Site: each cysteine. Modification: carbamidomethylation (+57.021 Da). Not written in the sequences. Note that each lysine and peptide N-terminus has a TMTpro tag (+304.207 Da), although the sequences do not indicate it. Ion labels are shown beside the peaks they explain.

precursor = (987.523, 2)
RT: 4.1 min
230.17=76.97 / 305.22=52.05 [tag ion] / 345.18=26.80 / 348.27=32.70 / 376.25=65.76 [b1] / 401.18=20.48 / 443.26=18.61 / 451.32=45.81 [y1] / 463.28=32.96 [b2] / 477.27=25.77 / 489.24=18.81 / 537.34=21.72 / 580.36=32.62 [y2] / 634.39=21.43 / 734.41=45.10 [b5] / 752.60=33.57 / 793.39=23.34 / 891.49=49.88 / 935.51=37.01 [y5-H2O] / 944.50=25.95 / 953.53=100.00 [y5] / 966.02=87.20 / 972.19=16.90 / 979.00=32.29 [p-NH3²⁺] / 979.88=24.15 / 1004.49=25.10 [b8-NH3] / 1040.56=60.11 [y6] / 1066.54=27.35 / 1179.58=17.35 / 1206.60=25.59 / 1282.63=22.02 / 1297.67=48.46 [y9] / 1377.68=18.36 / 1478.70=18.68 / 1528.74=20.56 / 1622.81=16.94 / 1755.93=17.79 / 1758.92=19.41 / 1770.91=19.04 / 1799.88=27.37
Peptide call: ASGR[+0.9840]GAESPFEEK
Estimated confidence: 0.90
Other possibilities: none found
PTMs: citrullination on R4 | Bonds covered: 8 of 12 | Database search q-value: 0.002 | Species: Homo sapiens | Stretches of unproven order: G3-R4, A6-E7, P9-E11

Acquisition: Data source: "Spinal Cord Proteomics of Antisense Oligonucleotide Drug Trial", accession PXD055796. Biological source: Homo sapiens. Recorded for this sample: run type: fraction series; material: spinal cord tissue; extract: high-pH reversed-phase peptide fraction; fraction: 54. Protease: trypsin. MS/MS on Orbitrap Astral, fragmentation by HCD.